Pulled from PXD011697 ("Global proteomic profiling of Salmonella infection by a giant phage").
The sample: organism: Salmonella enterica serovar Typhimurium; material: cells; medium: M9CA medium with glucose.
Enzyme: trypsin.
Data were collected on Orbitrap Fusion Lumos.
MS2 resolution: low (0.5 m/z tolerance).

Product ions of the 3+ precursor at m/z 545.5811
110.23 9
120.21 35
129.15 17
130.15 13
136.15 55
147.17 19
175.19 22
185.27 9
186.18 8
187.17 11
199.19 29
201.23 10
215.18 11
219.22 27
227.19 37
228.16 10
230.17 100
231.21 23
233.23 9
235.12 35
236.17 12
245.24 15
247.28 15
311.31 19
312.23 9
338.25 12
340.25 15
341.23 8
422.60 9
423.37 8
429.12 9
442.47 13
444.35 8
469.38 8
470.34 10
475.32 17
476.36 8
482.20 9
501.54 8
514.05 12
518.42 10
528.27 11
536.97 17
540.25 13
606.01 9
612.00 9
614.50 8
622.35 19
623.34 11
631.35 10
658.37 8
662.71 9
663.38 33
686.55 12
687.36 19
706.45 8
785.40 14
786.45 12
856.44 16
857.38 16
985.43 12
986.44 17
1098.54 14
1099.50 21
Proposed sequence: YM[Oxidation]PELEAYFHYR (prob. 99%)
Formula: C77H103N17O21S
Calculated mass: 1633.7235 Da
Explained intensity: 23%
Backbone bonds with an ion: 10 of 11
Measured neutral mass: 1633.721 Da
Order not fixed by the main ion series: Y1-M2
Peak assignments:
| m/z | ion |
|---|---|
| 175.19 | y1 |
| 338.25 | y2 |
| 475.32 | y3 |
| 622.35 | y4 |
| 785.40 | y5 |
| 856.44 | y6 |
| 985.43 | y7 |
| 1098.54 | y8 |
| 614.50 | y9^2 |
| 662.71 | y10^2 |
| 110.23 | imm(H) |
| 120.21 | imm(F) |
| 136.15 | imm(Y) |